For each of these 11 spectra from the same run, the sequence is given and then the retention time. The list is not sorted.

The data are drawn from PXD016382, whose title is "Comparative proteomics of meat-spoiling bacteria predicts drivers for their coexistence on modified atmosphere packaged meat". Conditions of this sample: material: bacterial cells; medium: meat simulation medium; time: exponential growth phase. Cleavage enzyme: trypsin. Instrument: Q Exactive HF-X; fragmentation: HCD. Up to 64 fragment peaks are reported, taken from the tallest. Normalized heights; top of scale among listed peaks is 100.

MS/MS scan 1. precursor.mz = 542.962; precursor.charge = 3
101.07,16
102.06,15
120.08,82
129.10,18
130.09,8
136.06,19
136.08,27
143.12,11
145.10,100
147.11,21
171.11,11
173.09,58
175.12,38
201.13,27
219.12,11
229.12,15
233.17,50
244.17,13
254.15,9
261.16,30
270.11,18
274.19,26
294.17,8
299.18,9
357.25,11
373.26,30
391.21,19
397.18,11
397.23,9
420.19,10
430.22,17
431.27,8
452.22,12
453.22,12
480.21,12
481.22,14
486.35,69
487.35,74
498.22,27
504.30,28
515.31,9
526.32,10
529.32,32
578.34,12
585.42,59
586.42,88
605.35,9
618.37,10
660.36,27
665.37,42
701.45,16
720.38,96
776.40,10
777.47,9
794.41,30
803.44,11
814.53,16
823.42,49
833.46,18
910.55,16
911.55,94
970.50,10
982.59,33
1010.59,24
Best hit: RYAITDLESFNAVK
Assignment confidence: high, 99%
Peaks accounted for:
102.06  Imm-E
120.08  Imm-F
129.10  y1-18
130.09  y1-17
136.08  Imm-Y
147.11  y1
294.17  b5-18^2+
391.21  b3
420.19  int. SFNA
431.27  y4
504.30  b4
578.34  y5
605.35  b5
665.37  y6
720.38  b6
776.40  y7-18
794.41  y7
833.46  b7
Recorded at 49.5 min

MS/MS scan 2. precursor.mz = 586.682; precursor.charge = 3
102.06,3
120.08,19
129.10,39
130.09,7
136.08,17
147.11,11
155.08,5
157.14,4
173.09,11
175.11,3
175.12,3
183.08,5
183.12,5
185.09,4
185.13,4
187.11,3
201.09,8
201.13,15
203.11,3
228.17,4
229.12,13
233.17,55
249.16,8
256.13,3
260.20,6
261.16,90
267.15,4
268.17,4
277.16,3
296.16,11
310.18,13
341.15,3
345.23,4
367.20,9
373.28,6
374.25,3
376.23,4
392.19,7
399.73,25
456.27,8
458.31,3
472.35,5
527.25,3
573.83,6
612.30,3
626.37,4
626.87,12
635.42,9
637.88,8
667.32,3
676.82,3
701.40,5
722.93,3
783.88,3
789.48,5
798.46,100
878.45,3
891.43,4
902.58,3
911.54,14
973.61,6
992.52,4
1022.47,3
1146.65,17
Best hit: EALAVKPADDLYVLIK
Assignment confidence: high, 99%
Peaks accounted for:
102.06  a1
129.10  y1-18
130.09  y1-17
136.08  Imm-Y
147.11  y1
173.09  a2
183.08  b2-18
201.09  b2
260.20  y2
296.16  b3-18
367.20  b4-18
373.28  y3
376.23  int. LYV
392.19  int. DLY
472.35  y4
573.83  y10^2+
635.42  y5
637.88  y11^2+
722.93  y13^2+
992.52  b10-18
1146.65  y10
Recorded at 55.5 min

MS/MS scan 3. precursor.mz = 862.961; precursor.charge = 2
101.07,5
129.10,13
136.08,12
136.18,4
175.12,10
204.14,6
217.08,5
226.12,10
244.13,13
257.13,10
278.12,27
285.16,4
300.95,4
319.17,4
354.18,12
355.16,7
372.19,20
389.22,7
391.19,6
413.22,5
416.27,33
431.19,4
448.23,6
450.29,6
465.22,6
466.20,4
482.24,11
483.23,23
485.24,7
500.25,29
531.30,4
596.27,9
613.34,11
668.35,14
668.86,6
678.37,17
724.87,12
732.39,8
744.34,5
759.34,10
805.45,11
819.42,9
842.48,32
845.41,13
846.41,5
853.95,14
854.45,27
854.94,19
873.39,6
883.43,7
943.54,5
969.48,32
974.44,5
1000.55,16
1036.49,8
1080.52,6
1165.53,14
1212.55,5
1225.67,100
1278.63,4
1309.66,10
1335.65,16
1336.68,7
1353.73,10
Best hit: DKQQPQGTPTLDGLAR
Assignment confidence: high, 99%
Peaks accounted for:
101.07  Imm-Q
175.12  y1
226.12  b2-18
244.13  b2
257.13  int. QQ
354.18  b3-18
355.16  b3-17
372.19  b3
416.27  y4
482.24  b4-18
483.23  b4-17
500.25  b4
531.30  y5
613.34  y12^2+
668.86  y13-17^2+
732.39  y14-18^2+
805.45  y15^2+
842.48  y8
853.95  p-18^2+
854.45  p-17^2+
883.43  b8
943.54  y9
1000.55  y10
1225.67  y12
1309.66  b12
1353.73  y13
Recorded at 39.5 min

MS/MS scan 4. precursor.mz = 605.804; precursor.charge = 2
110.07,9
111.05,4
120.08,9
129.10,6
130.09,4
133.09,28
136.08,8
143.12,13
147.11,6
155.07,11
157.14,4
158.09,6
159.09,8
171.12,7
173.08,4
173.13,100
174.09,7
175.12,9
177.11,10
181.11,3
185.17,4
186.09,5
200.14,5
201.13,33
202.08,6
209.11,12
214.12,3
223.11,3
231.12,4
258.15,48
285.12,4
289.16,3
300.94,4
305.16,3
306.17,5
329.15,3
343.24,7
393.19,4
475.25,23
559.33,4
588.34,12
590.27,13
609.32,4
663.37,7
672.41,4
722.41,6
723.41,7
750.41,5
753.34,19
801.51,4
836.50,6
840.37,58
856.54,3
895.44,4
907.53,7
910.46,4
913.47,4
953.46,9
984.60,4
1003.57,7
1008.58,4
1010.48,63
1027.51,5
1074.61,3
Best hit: SLGLSYDWNR
Assignment confidence: high, 99%
Peaks accounted for:
136.08  Imm-Y
143.12  int. LG-28
158.09  y1-17
159.09  Imm-W
171.12  int. LG
173.13  a2
175.12  y1
201.13  b2
258.15  b3
289.16  y2
475.25  y3
590.27  y4
753.34  y5
840.37  y6
953.46  y7
1010.48  y8
Recorded at 48.9 min

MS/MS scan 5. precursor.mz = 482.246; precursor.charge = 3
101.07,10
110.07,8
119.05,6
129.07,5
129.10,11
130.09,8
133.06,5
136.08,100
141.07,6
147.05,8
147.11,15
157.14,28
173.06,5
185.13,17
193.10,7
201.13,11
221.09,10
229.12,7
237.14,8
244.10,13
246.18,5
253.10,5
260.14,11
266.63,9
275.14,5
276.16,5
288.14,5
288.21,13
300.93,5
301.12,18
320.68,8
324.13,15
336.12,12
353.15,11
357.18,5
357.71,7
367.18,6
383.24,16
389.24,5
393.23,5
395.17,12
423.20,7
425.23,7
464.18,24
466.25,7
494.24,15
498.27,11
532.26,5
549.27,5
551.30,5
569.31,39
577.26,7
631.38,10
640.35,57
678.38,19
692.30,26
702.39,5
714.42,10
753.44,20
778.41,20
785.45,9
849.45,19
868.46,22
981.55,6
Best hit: YGDQIDIAADHVK
Assignment confidence: high, 99%
Peaks accounted for:
101.07  Imm-Q
110.07  Imm-H
129.10  y1-18
130.09  y1-17
136.08  Imm-Y
147.11  y1
157.14  int. IA-28
173.06  int. GD
185.13  int. IA
193.10  a2
201.13  int. ID-28
221.09  b2
229.12  int. ID
237.14  int. HV
244.10  int. DQ
246.18  y2
253.10  int. DH
301.12  int. GDQ
320.68  y6^2+
324.13  int. ADH
336.12  b3
357.18  int. DQI
383.24  y3
395.17  int. AADH
423.20  int. ADHV
464.18  b4
498.27  y4
551.30  y5-18
569.31  y5
640.35  y6
692.30  b6
753.44  y7
868.46  y8
981.55  y9
Recorded at 39.0 min

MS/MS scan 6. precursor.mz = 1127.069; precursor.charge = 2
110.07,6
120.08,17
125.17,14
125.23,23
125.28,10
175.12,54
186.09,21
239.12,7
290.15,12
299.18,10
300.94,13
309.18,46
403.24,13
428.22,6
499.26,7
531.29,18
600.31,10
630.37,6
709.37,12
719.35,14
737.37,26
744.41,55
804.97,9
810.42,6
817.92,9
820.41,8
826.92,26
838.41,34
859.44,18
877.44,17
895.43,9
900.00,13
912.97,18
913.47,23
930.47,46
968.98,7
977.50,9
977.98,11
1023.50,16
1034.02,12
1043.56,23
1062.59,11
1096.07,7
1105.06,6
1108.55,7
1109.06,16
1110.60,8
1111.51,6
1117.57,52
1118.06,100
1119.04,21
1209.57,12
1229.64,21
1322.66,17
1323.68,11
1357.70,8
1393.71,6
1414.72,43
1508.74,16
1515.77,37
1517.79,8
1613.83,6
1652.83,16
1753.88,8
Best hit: GQLEATHTGQWIADNVQLDR picked at isotope +1
Assignment confidence: fairly high, 90%
Peaks accounted for:
110.07  Imm-H
175.12  y1
186.09  b2
239.12  int. TH
290.15  y2
299.18  b3
403.24  y3
428.22  b4
499.26  b5
531.29  y4
600.31  b6
630.37  y5
709.37  a7
719.35  b7-18
737.37  b7
744.41  y6
810.42  a8
817.92  y14-18^2+
820.41  b8-18
826.92  y14^2+
838.41  b8
859.44  y7
877.44  y15^2+
895.43  b9
912.97  y16^2+
913.47  y16^2+ M+1
930.47  y8
968.98  y17-17^2+
1023.50  b10
1034.02  y18^2+
1043.56  y9
1117.57  p-18^2+
1118.06  p-17^2+
1209.57  b11
1229.64  y10
1322.66  b12
1357.70  y11
1393.71  b13
1414.72  y12
1508.74  b14
1515.77  y13
1652.83  y14
1753.88  y15
Recorded at 48.0 min

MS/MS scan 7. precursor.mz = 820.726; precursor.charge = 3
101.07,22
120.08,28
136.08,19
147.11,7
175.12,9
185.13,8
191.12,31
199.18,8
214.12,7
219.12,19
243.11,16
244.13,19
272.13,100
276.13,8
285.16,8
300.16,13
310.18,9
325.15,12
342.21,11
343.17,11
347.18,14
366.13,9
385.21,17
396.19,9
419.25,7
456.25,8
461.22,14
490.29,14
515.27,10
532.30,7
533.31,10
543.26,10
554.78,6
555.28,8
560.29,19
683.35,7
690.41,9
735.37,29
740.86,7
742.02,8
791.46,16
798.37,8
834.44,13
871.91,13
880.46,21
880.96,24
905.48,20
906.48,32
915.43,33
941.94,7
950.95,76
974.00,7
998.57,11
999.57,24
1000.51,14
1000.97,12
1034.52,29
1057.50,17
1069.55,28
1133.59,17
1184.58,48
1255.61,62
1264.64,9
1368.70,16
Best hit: AFQNVASFDDTMVEAVSDETRK
Assignment confidence: high, 99%
Peaks accounted for:
101.07  Imm-Q
120.08  Imm-F
147.11  y1
191.12  a2
219.12  b2
285.16  int. NVA
300.16  int. VEA
347.18  b3
461.22  b4
533.31  y4
543.26  b5-17
560.29  b5
683.35  y12^2+
735.37  y6
740.86  y13^2+
798.37  y14^2+
834.44  y7
871.91  y15^2+
905.48  y8
915.43  y16^2+
941.94  y17-18^2+
950.95  y17^2+
1034.52  y9
1057.50  y19^2+
1133.59  y10
1264.64  y11
Likely co-fragmented peptide: DGVIADYDTTVAMIR (2+), giving y1 175.12, b3 272.13, b4 385.21, y3 419.25, b5 456.25, y4 490.29, y6 690.41, y7 791.46, y8 906.48, y9 1069.55, y10 1184.58, y11 1255.61, y12 1368.70
Recorded at 55.4 min

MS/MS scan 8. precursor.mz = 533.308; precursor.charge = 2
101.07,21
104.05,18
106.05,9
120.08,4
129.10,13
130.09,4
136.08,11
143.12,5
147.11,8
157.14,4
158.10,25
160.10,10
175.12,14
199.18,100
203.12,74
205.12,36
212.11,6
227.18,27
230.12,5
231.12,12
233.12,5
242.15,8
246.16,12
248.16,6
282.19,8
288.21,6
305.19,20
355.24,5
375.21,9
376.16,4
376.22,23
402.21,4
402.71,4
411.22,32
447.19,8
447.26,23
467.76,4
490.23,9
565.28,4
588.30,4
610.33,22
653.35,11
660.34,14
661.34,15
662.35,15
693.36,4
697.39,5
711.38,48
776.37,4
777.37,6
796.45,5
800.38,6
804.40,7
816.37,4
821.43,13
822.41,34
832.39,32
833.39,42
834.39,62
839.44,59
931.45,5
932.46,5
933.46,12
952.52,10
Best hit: LLQTYAAGTK
Assignment confidence: high, 99%
Peaks accounted for:
101.07  Imm-Q
129.10  y1-18
130.09  y1-17
136.08  Imm-Y
147.11  y1
199.18  a2
212.11  int. QT-18
227.18  b2
230.12  int. QT
242.15  int. LQ
248.16  y2
305.19  y3
355.24  b3
376.22  y4
411.22  y8-18^2+
447.26  y5
467.76  y9-18^2+
610.33  y6
711.38  y7
821.43  y8-18
822.41  y8-17
839.44  y8
952.52  y9
Likely co-fragmented peptide: MVGDGIDEAR (2+), giving y1 175.12, b2 231.12, y2 246.16, y4 490.23, y6 660.34, y8 832.39, y9 931.45
Recorded at 33.5 min

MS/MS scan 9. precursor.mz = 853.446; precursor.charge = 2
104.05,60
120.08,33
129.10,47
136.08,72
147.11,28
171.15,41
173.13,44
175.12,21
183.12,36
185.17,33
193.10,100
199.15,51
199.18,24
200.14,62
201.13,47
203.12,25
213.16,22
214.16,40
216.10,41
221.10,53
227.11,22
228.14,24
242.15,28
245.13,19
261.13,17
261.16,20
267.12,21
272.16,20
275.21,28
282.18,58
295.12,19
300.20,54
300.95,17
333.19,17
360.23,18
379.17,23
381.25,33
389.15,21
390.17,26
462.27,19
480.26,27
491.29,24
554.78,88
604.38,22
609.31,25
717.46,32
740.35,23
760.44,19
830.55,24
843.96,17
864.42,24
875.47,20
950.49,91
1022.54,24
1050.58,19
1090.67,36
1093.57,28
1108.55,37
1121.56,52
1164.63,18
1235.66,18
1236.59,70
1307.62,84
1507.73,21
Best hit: VVTVANGDPLMEFGTR
Assignment confidence: high, 99%
Peaks accounted for:
104.05  Imm-M
120.08  Imm-F
171.15  a2
175.12  y1
199.15  b2
272.16  int. TVA
282.18  b3-18
300.20  b3
333.19  y3
381.25  b4-18
480.26  y4
609.31  y5
740.35  y6
950.49  y8
1236.59  y11
1307.62  y12
1507.73  y14
Recorded at 55.4 min

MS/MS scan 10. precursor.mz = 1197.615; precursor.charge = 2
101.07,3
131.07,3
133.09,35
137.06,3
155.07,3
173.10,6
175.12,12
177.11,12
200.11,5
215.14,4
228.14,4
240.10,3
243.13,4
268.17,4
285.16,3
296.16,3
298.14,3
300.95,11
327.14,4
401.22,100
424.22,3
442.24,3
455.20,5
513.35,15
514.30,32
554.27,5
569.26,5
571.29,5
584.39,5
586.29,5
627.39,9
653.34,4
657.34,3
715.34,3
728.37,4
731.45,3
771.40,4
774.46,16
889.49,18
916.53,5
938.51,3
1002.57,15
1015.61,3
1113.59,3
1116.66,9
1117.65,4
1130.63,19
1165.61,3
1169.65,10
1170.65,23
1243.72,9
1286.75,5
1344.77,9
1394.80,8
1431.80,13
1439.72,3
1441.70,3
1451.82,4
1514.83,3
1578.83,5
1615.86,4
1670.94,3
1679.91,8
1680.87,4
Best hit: TALGNEETM[Oxidation]STIQLDFLLPER
Assignment confidence: high, 99%
Peaks accounted for:
101.07  Imm-Q
173.10  b2
175.12  y1
215.14  int. TI
268.17  b3-18
285.16  int. LGN
401.22  y3
514.30  y4
569.26  b6-17
586.29  b6
627.39  y5
715.34  b7
774.46  y6
889.49  y7
1002.57  y8
1130.63  y9
1165.61  p-64^2+
1243.72  y10
1344.77  y11
1431.80  y12
1578.83  y13
Recorded at 61.2 min

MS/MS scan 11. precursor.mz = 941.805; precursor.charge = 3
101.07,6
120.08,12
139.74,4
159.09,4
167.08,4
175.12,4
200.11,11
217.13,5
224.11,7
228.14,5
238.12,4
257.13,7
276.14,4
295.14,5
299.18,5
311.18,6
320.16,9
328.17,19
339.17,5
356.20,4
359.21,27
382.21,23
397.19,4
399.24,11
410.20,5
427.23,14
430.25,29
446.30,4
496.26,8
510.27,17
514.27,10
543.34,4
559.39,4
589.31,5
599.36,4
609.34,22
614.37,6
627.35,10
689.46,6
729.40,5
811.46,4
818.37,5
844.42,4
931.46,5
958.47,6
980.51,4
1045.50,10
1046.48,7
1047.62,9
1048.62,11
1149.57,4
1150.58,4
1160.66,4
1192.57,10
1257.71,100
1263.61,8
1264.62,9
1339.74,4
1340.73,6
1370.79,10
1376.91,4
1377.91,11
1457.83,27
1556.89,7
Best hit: AGFAELNDIFAGPSAVAFSNDDAIAPSR
Assignment confidence: high, 99%
Peaks accounted for:
101.07  a2
120.08  Imm-F
175.12  y1
276.14  b3
299.18  y6-17^2+
356.20  y7-18^2+
359.21  y3
430.25  y4
614.37  y6
729.40  y7
818.37  b8
844.42  y8
931.46  b9
958.47  y9
1045.50  y10
1149.57  b11
1150.58  b11 M+1
1192.57  y11
1263.61  y12
1264.62  y12 M+1
Recorded at 63.5 min